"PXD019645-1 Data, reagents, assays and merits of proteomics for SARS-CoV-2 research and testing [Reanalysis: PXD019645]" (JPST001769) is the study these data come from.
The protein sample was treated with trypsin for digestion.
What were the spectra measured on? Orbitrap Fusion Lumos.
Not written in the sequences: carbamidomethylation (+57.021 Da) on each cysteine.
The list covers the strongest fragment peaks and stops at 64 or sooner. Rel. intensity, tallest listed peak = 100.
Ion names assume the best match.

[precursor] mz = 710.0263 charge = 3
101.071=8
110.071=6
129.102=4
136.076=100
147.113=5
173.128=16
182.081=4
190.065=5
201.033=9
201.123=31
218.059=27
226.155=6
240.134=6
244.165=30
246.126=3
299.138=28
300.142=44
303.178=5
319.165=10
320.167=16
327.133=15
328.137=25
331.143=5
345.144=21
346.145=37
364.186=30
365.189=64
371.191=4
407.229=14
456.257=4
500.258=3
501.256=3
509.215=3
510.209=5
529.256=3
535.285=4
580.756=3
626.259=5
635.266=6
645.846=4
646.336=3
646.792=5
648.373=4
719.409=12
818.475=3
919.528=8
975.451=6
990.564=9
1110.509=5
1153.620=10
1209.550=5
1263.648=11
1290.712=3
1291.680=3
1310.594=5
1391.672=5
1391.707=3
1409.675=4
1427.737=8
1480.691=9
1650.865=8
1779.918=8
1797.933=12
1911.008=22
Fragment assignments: 136.08 (imm Y) | 201.12 (internal-TV) | 244.17 (y2) | 218.06 (b2) | 1911.01 (y16) | 173.13 (internal-TV-28) | 407.23 (y3) | 719.41 (y6) | 1797.93 (y15) | 1153.62 (y10) | 1480.69 (b13) | 990.56 (y9) | 1427.74 (y12) | 919.53 (y8) | 101.07 (imm Q) | 1650.87 (y14-18) | 1779.92 (y15-18) | 110.07 (imm H) | 975.45 (b8) | 226.16 (y2-18) | 1209.55 (b10) | 1310.59 (b11) | 190.07 (a2) | 1391.67 (b12-18) | 646.79 (b11-18^2) | 147.11 (y1) | 331.14 (b3) | 535.29 (y4) | 129.10 (y1-18) | 1409.68 (b12) | 648.37 (y5) | 645.85 (y11^2) | 371.19 (internal-LEQ) | 818.48 (y7)
Sequence: GCLEQLHHYATVALQYPK
Chance of being right: 0.99
Modified residues: only the fixed ones
Calculated mass: 2127.0571 Da
Share of listed intensity explained: 52%
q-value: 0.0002
Order not fixed by the main ion series: G1-C2, E4-L6